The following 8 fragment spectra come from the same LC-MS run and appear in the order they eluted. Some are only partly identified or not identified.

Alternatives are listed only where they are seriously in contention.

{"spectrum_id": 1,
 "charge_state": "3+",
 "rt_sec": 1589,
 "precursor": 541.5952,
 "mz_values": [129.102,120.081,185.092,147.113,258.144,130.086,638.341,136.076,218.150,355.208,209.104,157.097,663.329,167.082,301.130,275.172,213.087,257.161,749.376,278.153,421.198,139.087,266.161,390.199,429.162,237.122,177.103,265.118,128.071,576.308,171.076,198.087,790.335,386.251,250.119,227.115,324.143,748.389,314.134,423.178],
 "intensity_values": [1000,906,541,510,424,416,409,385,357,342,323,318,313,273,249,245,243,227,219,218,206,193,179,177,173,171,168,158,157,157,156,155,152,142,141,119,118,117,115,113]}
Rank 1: [Delta:H(2)C(2)]-EGTDYHKQPWHAK
Chance of being right: 85%
Theoretical neutral mass: 1621.7637 Da | Bond coverage: 7 of 12 | Neutral mass: 1621.764 Da | Order taken from the database: E1-G2, Y5-Q8, P9-W10
Explained peaks: 147.113 is y1, 218.150 is y2, 355.208 is y3, 638.341 is y5, 213.087 is b2, 314.134 is b3, 429.162 is b4, 129.102 is y1-18, 130.086 is y1-17, 749.376 is y6-17, 128.071 is a1, 185.092 is a2, 421.198 is int. PWH, 136.076 is Y immonium

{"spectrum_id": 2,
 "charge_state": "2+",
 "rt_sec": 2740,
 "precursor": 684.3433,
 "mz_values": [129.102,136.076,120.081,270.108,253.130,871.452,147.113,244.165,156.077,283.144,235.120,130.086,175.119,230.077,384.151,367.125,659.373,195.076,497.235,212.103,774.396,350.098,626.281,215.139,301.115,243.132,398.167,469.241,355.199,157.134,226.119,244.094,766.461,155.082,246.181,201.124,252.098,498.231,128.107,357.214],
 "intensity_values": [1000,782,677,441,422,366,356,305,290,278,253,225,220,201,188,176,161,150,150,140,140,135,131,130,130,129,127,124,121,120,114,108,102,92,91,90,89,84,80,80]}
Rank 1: NPGDLPN[Deamidated]GQVEVK
Chance of being right: 99%
Theoretical neutral mass: 1366.6729 Da | Bond coverage: 7 of 12 | Neutral mass: 1366.672 Da | Order taken from the database: N1-P2, G3-D4, G8-E11
Explained peaks: 147.113 is y1, 246.181 is y2, 659.373 is y6, 774.396 is y7, 871.452 is y8, 212.103 is b2, 384.151 is b4, 497.235 is b5, 129.102 is y1-18, 130.086 is y1-17, 357.214 is y3-18, 195.076 is b2-17, 252.098 is b3-17, 367.125 is b4-17, 469.241 is a5, 270.108 is int. PGD, 301.115 is int. N[Deamidated]GQ, 398.167 is int. PN[Deamidated]GQ, 626.281 is int. PN[Deamidated]GQVE

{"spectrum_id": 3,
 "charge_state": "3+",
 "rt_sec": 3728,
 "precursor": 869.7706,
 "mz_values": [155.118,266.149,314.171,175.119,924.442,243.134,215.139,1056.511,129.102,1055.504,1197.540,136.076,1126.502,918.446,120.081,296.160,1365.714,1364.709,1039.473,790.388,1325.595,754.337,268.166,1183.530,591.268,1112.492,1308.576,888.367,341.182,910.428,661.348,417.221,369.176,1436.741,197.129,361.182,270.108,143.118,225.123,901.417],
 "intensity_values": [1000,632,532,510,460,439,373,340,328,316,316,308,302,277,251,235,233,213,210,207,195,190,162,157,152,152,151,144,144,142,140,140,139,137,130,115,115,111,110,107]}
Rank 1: no peptide assigned
Neutral mass: 2606.290 Da

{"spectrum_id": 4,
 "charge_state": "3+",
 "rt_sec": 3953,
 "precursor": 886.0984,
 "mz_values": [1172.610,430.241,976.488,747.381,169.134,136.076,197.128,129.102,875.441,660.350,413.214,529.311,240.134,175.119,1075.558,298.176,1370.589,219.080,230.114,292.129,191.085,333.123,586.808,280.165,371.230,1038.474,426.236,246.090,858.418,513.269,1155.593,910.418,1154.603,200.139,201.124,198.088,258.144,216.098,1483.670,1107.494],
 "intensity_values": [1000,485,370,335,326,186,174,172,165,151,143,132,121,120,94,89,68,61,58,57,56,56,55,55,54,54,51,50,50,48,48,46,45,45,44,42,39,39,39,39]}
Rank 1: EKLSDSSYQSMNIPVTQSMVPSAR as its M+1 isotope
Chance of being right: 99%
Theoretical neutral mass: 2654.2680 Da | Bond coverage: 14 of 23 | Neutral mass: 2655.273 Da (M+1 peak) | Order taken from the database: E1-K2, S4-Y8, S10-N12, P21-A23
Explained peaks: 175.119 is y1, 430.241 is y4, 529.311 is y5, 660.350 is y6, 747.381 is y7, 875.441 is y8, 976.488 is y9, 1075.558 is y10, 1172.610 is y11, 586.808 is y11^2, 258.144 is b2, 371.230 is b3, 910.418 is b8, 1038.474 is b9, 1370.589 is b12, 1483.670 is b13, 413.214 is y4-17, 858.418 is y8-17, 1154.603 is y11-18, 1155.593 is y11-17, 240.134 is b2-18, 1107.494 is b10-18, 169.134 is int. PV-28, 191.085 is int. SM-28, 197.128 is int. PV, 198.088 is int. QS-18, 201.124 is int. LS, 216.098 is int. QS, 219.080 is int. SM, 230.114 is int. TQ, 246.090 is int. MN, 280.165 is int. PVT-18, 292.129 is int. YQ, 298.176 is int. PVT, 333.123 is int. SMN, 426.236 is int. PVTQ, 513.269 is int. PVTQS, 136.076 is Y immonium

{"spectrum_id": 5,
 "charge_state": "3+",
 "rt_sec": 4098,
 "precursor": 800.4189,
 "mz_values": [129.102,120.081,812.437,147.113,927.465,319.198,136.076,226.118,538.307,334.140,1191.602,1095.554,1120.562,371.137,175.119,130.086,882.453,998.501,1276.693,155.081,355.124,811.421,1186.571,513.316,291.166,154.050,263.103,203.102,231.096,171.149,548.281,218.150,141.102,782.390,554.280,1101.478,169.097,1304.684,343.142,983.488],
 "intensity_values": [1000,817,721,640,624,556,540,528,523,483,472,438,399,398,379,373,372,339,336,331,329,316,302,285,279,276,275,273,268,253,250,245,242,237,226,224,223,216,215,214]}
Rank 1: TETITGFRVDAIPAN[Deamidated]GQNPIQR
Chance of being right: 90%
Theoretical neutral mass: 2398.2241 Da | Bond coverage: 9 of 21 | Neutral mass: 2398.235 Da | Order taken from the database: T1-E2, T3-D10, G16-N18, P19-Q21
Explained peaks: 175.119 is y1, 513.316 is y4, 812.437 is y7, 927.465 is y8, 998.501 is y9, 1095.554 is y10, 548.281 is y10^2, 231.096 is b2, 1120.562 is b10, 1191.602 is b11, 1304.684 is b12, 983.488 is b19-18^2, 203.102 is a2, 1276.693 is a12, 120.081 is F immonium

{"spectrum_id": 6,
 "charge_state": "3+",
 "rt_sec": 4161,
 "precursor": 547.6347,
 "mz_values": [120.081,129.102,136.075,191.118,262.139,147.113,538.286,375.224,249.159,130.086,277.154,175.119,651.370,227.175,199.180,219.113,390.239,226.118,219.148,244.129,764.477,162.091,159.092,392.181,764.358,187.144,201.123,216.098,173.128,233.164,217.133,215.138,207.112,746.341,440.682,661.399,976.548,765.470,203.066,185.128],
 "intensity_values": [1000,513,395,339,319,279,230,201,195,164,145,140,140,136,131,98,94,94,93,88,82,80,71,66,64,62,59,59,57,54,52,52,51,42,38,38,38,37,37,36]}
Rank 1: AFSNKN[Deamidated]TLIIYLDK
Chance of being right: 50%
Runners-up: AFSN[Deamidated]KNTLIIYLDK (45%)
Too few site-determining ions to place the modification firmly.
Neutral mass: 1639.882 Da
Explained peaks for the leading candidate: 147.113 is y1, 262.139 is y2, 375.224 is y3, 538.286 is y4, 651.370 is y5, 219.113 is b2, 764.358 is b7, 129.102 is y1-18, 130.086 is y1-17, 244.129 is y2-18, 746.341 is b7-18, 191.118 is a2, 187.144 is int. TL-28, 199.180 is int. LI-28, 215.138 is int. TL, 227.175 is int. LI, 249.159 is int. IY-28, 277.154 is int. IY, 390.239 is int. IIY, 392.181 is int. YLD, 120.081 is F immonium, 136.075 is Y immonium

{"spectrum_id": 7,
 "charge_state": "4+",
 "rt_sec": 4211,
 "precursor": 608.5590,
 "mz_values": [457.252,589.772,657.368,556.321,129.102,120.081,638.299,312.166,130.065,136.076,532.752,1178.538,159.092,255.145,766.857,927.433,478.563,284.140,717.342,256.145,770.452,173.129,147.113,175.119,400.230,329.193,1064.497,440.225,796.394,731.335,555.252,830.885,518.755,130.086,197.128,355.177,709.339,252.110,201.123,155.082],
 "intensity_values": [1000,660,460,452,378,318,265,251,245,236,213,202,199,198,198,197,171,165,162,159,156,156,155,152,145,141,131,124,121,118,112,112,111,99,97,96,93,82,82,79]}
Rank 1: DGRPEIQMHNPWAQLTVGAGPR as its M+1 isotope
Chance of being right: 99%
Theoretical neutral mass: 2429.2022 Da | Bond coverage: 15 of 21 | Neutral mass: 2430.207 Da (M+1 peak) | Order taken from the database: D1-E5, I6-Q7, G20-P21
Explained peaks: 175.119 is y1, 329.193 is y3, 400.230 is y4, 457.252 is y5, 556.321 is y6, 657.368 is y7, 770.452 is y8, 555.252 is b5, 796.394 is b7, 927.433 is b8, 1064.497 is b9, 532.752 is b9^2, 1178.538 is b10, 589.772 is b10^2, 638.299 is b11^2, 731.335 is b12^2, 766.857 is b13^2, 830.885 is b14^2, 255.145 is y2-17, 312.166 is y3-17, 440.225 is y5-17, 155.082 is int. GP, 173.129 is int. TV-28, 201.123 is int. TV, 252.110 is int. HN, 256.145 is int. PW-28, 284.140 is int. PW, 355.177 is int. PWA, 159.092 is W immonium

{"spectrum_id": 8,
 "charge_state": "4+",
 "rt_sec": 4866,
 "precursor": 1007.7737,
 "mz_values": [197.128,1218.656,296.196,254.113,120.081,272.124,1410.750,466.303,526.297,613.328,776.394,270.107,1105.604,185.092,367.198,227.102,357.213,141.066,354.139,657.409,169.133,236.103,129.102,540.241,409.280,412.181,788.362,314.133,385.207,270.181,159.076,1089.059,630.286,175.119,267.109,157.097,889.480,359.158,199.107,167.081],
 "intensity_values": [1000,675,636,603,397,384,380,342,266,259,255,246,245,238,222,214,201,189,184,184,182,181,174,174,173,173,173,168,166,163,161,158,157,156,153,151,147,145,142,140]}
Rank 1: GTEAAGATFVGIMPSSLPESVIFDRPFLFVIYSHELK as its M+2 isotope
Chance of being right: 90%
Theoretical neutral mass: 4025.0649 Da | Bond coverage: 9 of 36 | Neutral mass: 4027.066 Da (M+2 peak) | Order taken from the database: G1-T2, E3-A4, A5-M13, P14-L17, P18-E19, S20-V30, H34-K37
Explained peaks: 526.297 is y4, 613.328 is y5, 776.394 is y6, 889.480 is y7, 1105.604 is y18^2, 1218.656 is y20^2, 1410.750 is y24^2, 159.076 is b2, 359.158 is b4, 129.102 is y1-18, 141.066 is b2-18, 270.107 is b3-18, 412.181 is b5-18, 540.241 is b7-18, 788.362 is b9-18, 254.113 is int. EAA-18, 270.181 is int. VGI, 272.124 is int. EAA, 314.133 is int. PES, 354.139 is int. SHE, 385.207 is int. PSSL, 120.081 is F immonium

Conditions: Digestion protease: trypsin. Instrument: Q Exactive.